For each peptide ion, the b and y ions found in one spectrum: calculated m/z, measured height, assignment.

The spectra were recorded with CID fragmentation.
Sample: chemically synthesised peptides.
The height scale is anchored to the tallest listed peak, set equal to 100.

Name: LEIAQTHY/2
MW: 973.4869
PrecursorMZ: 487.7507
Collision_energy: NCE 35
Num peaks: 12
182.081 18 y1
319.140 9 y2
356.218 50 b3
397.214 32 b7^2
420.188 32 y3
427.255 23 b4
431.209 18 y7^2
548.246 32 y4
555.314 14 b5
619.283 100 y5
793.420 23 b7
861.410 23 y7

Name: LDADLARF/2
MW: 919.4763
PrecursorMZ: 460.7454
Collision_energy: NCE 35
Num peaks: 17
166.086 22 y1
229.118 55 b2
253.658 1 y4^2
300.155 15 b3
322.187 18 y2
346.690 6 y6^2
378.206 32 b7^2
393.224 53 y3
404.203 1 y7^2
415.182 33 b4
506.309 34 y4
528.266 22 b5
599.304 12 b6
621.336 31 y5
692.373 100 y6
755.405 30 b7
807.400 14 y7

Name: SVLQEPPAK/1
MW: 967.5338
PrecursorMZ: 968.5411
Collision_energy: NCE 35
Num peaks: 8
315.203 4 y3
412.255 100 y4
541.298 6 y5
557.293 3 b5
654.346 2 b6
669.357 2 y6
782.441 11 y7
822.436 10 b8

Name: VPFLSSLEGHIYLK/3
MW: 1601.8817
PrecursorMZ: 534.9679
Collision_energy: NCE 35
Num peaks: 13
197.128 7 b2
365.716 7 y6^2
423.260 3 y3
457.281 3 b4
573.811 28 y10^2
630.353 28 y11^2
631.345 7 b6
672.353 7 b12^2
703.888 100 y12^2
728.895 7 b13^2
730.425 7 y6
752.414 69 y13^2
859.467 7 y7

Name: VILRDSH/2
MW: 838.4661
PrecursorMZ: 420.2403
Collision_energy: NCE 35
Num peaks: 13
156.077 15 y1
213.160 14 b2
243.109 60 y2
314.164 12 y5^2
342.706 2 b6^2
358.136 3 y3
370.706 20 y6^2
482.345 2 b4
514.237 11 y4
597.372 100 b5
627.321 71 y5
684.404 23 b6
740.405 6 y6

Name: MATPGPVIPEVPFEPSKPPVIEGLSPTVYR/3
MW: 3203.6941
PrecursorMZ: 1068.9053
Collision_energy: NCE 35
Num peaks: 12
714.398 11 y13^2
767.412 8 b8
870.488 11 y16^2
1057.070 11 y19^2
1092.576 3 b11
1106.604 5 y20^2
1219.652 100 y22^2
1276.194 16 y23^2
1374.255 24 y25^2
1402.765 16 y26^2
1427.789 8 y13
1451.292 32 y27^2

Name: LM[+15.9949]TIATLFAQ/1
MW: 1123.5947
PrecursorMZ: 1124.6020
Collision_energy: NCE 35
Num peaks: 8
546.296 4 b5
579.314 4 y5
647.343 11 b6
650.351 6 y6
760.427 55 b7
864.483 4 y8
907.496 43 b8
978.533 100 b9

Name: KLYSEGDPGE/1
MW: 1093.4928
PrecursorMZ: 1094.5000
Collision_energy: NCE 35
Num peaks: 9
405.250 1 b3
603.226 1 y6
621.324 4 b5
678.346 2 b6
690.258 2 y7
793.373 100 b7
853.321 2 y8
947.447 3 b9
966.405 1 y9

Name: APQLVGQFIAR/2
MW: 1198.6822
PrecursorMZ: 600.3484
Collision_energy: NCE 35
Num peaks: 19
246.156 7 y2
297.156 5 b3
359.240 5 y3
395.732 3 y7^2
410.240 21 b4
506.309 13 y4
509.308 36 b5
516.303 6 y9^2
564.830 32 y10^2
566.330 6 b6
634.367 10 y5
691.389 100 y6
694.388 5 b7
790.457 46 y7
841.457 3 b8
903.541 24 y8
954.541 6 b9
1025.578 3 b10
1031.600 10 y9

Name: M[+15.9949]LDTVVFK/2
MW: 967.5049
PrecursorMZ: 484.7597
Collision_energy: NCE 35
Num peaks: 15
147.113 5 y1
261.127 24 b2
294.181 33 y2
354.700 2 y6^2
376.154 10 b3
393.250 19 y3
411.242 2 y7^2
477.201 4 b4
492.318 6 y4
576.270 5 b5
593.366 22 y5
675.338 10 b6
708.393 100 y6
821.477 14 y7
822.407 12 b7